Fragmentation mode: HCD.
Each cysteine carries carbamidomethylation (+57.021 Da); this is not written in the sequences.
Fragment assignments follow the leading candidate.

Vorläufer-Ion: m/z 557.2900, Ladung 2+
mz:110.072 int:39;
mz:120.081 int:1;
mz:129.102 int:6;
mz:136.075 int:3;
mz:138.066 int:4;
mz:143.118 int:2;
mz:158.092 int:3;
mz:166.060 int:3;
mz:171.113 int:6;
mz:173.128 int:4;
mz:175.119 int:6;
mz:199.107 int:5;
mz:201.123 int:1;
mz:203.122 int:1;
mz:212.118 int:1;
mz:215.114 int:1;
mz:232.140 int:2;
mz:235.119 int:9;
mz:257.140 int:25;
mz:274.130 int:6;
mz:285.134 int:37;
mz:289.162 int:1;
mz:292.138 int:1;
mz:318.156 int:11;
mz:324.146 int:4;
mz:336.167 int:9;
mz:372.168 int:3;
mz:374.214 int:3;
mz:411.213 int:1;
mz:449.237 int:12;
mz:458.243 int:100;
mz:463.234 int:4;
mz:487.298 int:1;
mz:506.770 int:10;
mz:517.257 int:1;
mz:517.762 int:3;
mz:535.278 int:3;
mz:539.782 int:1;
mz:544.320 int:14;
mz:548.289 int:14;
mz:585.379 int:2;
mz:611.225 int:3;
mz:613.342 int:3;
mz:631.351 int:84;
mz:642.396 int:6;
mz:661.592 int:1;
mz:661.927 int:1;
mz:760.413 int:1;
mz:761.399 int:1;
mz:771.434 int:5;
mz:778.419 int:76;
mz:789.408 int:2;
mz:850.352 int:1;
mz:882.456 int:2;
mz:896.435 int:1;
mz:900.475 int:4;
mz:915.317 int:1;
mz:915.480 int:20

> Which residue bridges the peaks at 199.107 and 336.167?
Taking the difference yields 137.060, in agreement with histidine (H), residue mass 137.059.

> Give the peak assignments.
y_1 at 175.119, y_2 at 232.140, y_4 at 374.214, y_5 at 487.298, y_6 at 544.320, y_7 at 631.351, y_8 at 778.419, y_9 at 915.480, y_9^2 at 458.243, y_10^2 at 506.770, b_2 at 199.107, b_3 at 336.167, y_1-NH3 at 158.092, y_2-NH3 at 215.114, y_7-H2O at 613.342, y_8-H2O at 760.413, y_8-NH3 at 761.399, y_9-H2O^2 at 449.237, b_3-H2O at 318.156, a_2 at 171.113, precursor-H2O^2 at 548.289, int(PH) at 235.119, int(HF-CO) at 257.140, int(HF) at 285.134, int(HFS) at 372.168, immonium H at 110.072, immonium F at 120.081

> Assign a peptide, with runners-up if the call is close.
TPHFSGLAAGR
Assignment confidence: good, 90%

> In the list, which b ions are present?
b2 and b3.

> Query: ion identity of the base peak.
m/z 458.243 is y_9^2: the last 9 residues (HFSGLAAGR), charge 2+.